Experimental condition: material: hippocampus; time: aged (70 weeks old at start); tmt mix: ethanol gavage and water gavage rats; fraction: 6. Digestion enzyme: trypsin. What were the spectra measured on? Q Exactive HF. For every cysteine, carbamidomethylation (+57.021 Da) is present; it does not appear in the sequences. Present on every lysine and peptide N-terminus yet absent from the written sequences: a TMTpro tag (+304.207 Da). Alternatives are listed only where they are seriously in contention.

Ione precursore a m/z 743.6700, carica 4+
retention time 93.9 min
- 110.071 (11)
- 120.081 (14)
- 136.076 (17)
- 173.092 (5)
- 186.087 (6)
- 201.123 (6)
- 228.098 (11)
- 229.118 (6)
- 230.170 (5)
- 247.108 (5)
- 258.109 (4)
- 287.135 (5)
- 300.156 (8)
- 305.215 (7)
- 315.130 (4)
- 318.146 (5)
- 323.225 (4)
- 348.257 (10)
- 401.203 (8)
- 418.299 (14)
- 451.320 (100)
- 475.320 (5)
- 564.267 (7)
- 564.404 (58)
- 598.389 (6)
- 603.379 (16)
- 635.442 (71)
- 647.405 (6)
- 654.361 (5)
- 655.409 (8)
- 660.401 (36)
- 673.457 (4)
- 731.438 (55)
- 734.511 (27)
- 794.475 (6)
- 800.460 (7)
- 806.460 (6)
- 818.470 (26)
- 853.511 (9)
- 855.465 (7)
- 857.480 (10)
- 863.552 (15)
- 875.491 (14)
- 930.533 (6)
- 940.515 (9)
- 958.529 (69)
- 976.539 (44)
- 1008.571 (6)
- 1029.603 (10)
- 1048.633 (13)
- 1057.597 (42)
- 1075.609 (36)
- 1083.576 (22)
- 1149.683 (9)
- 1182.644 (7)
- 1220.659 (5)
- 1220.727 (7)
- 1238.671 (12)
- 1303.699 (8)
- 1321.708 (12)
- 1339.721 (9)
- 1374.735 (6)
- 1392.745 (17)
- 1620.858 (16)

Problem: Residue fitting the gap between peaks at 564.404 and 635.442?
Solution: Gap: 71.038 | Match: alanine (A) | Residue mass: 71.037

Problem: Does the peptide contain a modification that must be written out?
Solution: No, there is none to report.

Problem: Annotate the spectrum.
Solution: y1 451.32, y2 564.40, y3 635.44, y4 734.51, y5 863.55, y7 1048.63, y8 1149.68, y9 1220.73, b1 418.30, b2 475.32, b3 603.38, b4 660.40, b5 731.44, b6 818.47, b7 875.49, b8 976.54, b9 1075.61, b10 1238.67, b11 1339.72, y15-NH3++ 940.52, b6-H2O 800.46, b7-H2O 857.48, b8-H2O 958.53, b9-H2O 1057.60, b10-H2O 1220.66, b11-H2O 1321.71, b12-H2O 1392.75, b14-H2O 1620.86, int TA 173.09, int GQ 186.09, int TV 201.12, int LD 229.12, int QE 258.11, int TGQ 287.14, int ALD 300.16, int GQE 315.13, int TALD 401.20, immonium Y 136.08, tag ion 305.22

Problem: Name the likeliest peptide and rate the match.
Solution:
1. IGQGASGTVYTALDIATGQEVAIK - 99%

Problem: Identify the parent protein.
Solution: Serine/threonine-protein kinase PAK 3 (Pak3, Q62829), residues 274 to 297.

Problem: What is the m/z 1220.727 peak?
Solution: The signal at m/z 1220.727 corresponds to y9, namely the last 9 residues (ATGQEVAIK), charge 1+.

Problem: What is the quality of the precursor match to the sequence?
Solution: Calculated m/z: 743.6704; error: -0.5 ppm.

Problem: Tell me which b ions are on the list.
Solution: b1, b2, b3, b4, b5, b6, b7, b8, b9, b10 and b11.